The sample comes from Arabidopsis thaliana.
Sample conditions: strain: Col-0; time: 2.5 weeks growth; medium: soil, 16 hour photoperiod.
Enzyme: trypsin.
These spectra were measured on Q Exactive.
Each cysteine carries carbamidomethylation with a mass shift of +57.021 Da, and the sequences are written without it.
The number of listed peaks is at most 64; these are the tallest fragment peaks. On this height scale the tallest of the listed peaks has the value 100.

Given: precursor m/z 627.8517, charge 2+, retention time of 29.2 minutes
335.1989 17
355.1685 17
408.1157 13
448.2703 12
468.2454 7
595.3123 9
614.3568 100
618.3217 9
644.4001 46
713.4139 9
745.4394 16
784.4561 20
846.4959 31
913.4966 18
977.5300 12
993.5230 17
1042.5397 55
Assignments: 468.2454 (int PEQL), 713.4139 (y_6), 784.4561 (y_7), 913.4966 (y_8), 1042.5397 (y_9)
Call: VIEEAVPEQLK [firm]
Mods: none; Chemical formula: C56H95N13O19; Precursor mass error: +1.7 ppm; Matched intensity: 27%; Neutral mass: 1253.689 Da; Cleavage: one end was not made by the enzyme